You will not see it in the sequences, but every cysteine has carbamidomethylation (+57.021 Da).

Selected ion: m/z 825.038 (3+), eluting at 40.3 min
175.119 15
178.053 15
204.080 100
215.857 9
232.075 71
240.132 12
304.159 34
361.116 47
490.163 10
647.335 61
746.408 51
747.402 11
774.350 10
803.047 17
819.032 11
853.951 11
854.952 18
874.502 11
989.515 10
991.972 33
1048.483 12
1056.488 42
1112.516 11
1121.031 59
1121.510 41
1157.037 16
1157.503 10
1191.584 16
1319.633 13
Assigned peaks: 175.12 y1, 304.16 y2, 647.34 y5, 746.41 y6, 874.50 y7, 989.52 y8, 1191.58 y10, 854.95 y14++, 991.97 y16++, 1056.49 y17++, 1121.03 y18++, 232.08 b2, 361.12 b3, 490.16 b4, 1112.52 y18-NH3++, 204.08 a2, 819.03 prec-NH3+++
Putative peptide: CAEENCFIQ[Deamidated]KSDDKVTLEER with an M+1 precursor (low, 50%) or CAEEN[Deamidated]CFIQKSDDKVTLEER with an M+1 precursor (low, 40%)
Measured neutral mass: 2472.092 Da (M+1 peak)

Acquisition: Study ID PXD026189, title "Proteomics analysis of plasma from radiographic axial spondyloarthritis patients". Sample organism: Homo sapiens. Conditions of this sample: material: depleted plasma; treatment: adalimumab; clinical group: axial spondyloarthritis, non-responder. Digestion was done with trypsin. Spectra were acquired on Q Exactive HF.